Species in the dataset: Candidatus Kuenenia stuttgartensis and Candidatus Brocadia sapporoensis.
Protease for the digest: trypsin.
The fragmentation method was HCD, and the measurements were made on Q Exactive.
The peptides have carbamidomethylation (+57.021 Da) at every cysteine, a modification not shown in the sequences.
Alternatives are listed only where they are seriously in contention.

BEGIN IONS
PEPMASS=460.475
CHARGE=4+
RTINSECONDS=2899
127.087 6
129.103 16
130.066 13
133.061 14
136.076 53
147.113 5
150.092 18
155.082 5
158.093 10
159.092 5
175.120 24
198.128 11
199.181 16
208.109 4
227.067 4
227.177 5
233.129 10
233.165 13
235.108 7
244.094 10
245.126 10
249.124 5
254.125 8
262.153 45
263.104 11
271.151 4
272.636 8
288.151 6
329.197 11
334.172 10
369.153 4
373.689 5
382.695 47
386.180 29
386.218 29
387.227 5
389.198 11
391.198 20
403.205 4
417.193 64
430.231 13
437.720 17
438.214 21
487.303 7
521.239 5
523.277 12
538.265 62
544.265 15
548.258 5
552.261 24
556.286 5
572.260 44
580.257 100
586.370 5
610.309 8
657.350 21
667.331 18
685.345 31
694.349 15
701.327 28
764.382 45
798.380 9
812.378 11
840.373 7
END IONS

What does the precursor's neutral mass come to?
1837.871 Da, found by subtracting 1.00728 from the m/z and multiplying the difference by 4.

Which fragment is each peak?
y1 +R 175.120, y3 +PG 329.197, y4 +G 386.218, y5 +H 523.277, y6 +S 610.309, y7 +G 667.331, y7 2+ 334.172, y8 +P 764.382, y8 2+ 382.695, b2 +NR 271.151, b3 +D 386.180, b4 +W 572.260, b5 +L 685.345, y1-NH3 158.093, y8-H2O 2+ 373.689, y9-H2O 2+ 437.720, y9-NH3 2+ 438.214, b2-NH3 254.125, b3-NH3 369.153, a4 544.265, a5 657.350, imm(W) 159.092

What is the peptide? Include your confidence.
NRDWLFDQPGSHGPGR, very high, 99%

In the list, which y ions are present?
y1, y3, y4, y5, y6, y7 and y8.

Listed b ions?
b2, b3, b4 and b5.